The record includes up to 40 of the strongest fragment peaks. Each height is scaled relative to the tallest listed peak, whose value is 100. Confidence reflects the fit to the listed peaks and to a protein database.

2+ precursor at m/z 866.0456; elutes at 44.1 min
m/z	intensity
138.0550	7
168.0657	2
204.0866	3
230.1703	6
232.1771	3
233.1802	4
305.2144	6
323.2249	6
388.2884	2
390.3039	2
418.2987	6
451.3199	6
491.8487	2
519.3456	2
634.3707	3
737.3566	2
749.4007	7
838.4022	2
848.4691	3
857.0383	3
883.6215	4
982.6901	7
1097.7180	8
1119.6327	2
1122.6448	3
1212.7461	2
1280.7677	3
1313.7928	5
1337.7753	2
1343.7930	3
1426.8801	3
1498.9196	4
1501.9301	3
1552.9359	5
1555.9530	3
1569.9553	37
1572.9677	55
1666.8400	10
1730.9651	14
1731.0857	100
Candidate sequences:
1) [TMTpro]-LTDDVK[TMTpro]K[TMTpro] 0.99
PTMs: a TMTpro tag on the N-terminus, a TMTpro tag on K6 and a TMTpro tag on K7 | Theoretical neutral mass: 1730.0760 Da | Intensity explained: 48% | Cleavages seen: 6 of 6 | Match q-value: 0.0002 | Protein's organism: Rattus norvegicus | Residues whose order the peaks leave open: none
Peak assignments: tag ion (305.21), a(1) (390.30), b(1) (418.30), y(1) (451.32), b(2) (519.35), b(3) (634.37), b(4) (749.40), b(5) (848.47), p-H2O++ (857.04), y(2) (883.62), y(3) (982.69), y(4) (1097.72), y(5) (1212.75), b(6) (1280.77), y(6) (1313.79), p (1731.09)

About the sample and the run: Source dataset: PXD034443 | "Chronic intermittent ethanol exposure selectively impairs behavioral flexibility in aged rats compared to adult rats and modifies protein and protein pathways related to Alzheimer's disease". The sample was sourced from Rattus norvegicus. Recorded for this sample: material: hippocampus; time: aged (70 weeks old at start); tmt mix: ethanol gavage and water gavage rats; fraction: 8. The protein sample was treated with trypsin for digestion. The peptides were measured on Q Exactive HF.